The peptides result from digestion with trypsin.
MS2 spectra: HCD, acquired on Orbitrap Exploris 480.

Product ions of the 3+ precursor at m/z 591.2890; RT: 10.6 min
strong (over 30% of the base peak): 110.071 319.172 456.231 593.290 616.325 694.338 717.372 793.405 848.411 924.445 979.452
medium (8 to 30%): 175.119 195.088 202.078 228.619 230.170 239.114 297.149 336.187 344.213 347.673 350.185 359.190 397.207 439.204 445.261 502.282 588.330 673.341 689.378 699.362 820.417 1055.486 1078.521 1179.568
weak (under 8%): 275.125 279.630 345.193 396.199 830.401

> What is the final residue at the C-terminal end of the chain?
Arginine [R].

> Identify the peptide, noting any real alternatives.
[TMT6plex]-NTGNTMMVTHHGSR [99%]

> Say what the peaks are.
110.071 Imm-H; 175.119 y1; 195.088 int. HG; 228.619 y4++; 230.170 tag ion; 239.114 int. TH; 275.125 int. HH; 297.149 y5++; 319.172 y3; 344.213 b1; 347.673 y6++; 397.207 y7++; 439.204 y4-NH3; 445.261 b2; 456.231 y4; 502.282 b3; 588.330 a4; 593.290 y5; 616.325 b4; 689.378 a5; 694.338 y6; 699.362 b5-H2O; 717.372 b5; 793.405 y7; 820.417 a6; 830.401 b6-H2O; 848.411 b6; 924.445 y8; 979.452 b7; 1055.486 y9; 1078.521 b8; 1179.568 b9

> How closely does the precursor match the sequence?
-0.3 ppm, based on a calculated m/z of 591.2892.

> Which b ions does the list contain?
b1, b2, b3, b4, b5, b6, b7, b8 and b9.